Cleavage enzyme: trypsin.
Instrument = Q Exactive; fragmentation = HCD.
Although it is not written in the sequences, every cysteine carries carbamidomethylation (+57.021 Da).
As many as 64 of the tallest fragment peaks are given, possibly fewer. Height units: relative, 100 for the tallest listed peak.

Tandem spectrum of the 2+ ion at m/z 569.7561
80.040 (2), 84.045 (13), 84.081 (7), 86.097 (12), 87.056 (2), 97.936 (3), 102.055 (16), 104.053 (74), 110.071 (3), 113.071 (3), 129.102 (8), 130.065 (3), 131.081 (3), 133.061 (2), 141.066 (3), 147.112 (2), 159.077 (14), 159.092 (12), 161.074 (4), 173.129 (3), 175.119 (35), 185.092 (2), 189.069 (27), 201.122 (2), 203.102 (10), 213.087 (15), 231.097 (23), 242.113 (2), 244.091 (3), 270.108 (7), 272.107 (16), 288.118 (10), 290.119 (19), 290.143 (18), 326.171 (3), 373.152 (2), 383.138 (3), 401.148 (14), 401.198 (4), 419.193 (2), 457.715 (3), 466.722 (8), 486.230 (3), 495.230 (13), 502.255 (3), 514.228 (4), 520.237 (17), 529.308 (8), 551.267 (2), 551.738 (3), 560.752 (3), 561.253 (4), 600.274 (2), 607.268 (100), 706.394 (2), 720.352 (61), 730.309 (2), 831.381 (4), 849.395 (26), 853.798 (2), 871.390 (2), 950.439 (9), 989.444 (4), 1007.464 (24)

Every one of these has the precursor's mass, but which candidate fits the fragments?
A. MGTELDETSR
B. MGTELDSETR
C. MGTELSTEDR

C fits best.

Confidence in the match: 0.99
Peak annotations: {"175.119": "y1+", "290.143": "y2+", "520.237": "y4+", "607.268": "y5+", "720.352": "y6+", "849.395": "y7+", "950.439": "y8+", "1007.464": "y9+", "189.069": "b2+", "290.119": "b3+", "831.381": "y7-H2O+", "466.722": "y8-H2O++", "989.444": "y9-H2O+", "495.230": "y9-H2O++", "272.107": "b3-H2O+", "401.148": "b4-H2O+", "514.228": "b5-H2O+", "161.074": "a2+", "560.752": "precursor-H2O++", "131.081": "int GT-CO", "141.066": "int GT-H2O", "159.077": "int GT", "173.129": "int LS-CO", "201.122": "int LS", "203.102": "int TE-CO", "213.087": "int TE-H2O", "231.097": "int TE", "270.108": "int GTE-H2O", "288.118": "int GTE", "84.045": "immonium E-H2O", "86.097": "immonium L/I", "102.055": "immonium E", "104.053": "immonium M", "561.253": "precursor-H2O++ isotope"}